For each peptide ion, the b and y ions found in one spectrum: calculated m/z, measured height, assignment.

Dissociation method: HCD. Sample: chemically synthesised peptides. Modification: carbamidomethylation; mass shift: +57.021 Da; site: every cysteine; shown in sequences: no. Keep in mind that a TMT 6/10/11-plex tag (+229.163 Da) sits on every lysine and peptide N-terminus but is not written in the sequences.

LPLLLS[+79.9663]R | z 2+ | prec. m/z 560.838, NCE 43
175.119 13 y1
343.254 100 b1
440.307 15 b2
553.391 58 b3
666.475 23 b4
779.559 1 b5

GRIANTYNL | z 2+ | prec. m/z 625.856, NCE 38
132.102 5 y1
246.145 21 y2
314.211 5 b4^2
371.232 13 b5^2
409.208 3 y3
421.756 39 b6^2
443.293 8 b2
503.288 47 b7^2
560.309 100 b8^2
627.414 5 b4
741.457 8 b5
842.505 13 b6
1005.568 13 b7
1119.611 5 b8

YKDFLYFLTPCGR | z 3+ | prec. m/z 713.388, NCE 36
175.119 15 y1
232.140 3 y2
245.116 3 y4^2
375.749 3 b2^2
392.171 1 y3
393.234 5 b1
433.263 100 b3^2
489.224 25 y4
506.797 34 b4^2
563.339 46 b5^2
590.271 18 y5
644.871 52 b6^2
703.356 21 y6
718.405 37 b7^2
774.947 16 b8^2
825.471 10 b9^2
850.424 27 y7
865.518 4 b3
873.466 6 y12^2
982.523 7 b12^2
1012.587 5 b4
1013.487 25 y8
1125.671 6 b5
1126.571 11 y9
1273.640 25 y10
1288.734 5 b6
1388.667 4 y11
1435.803 2 b7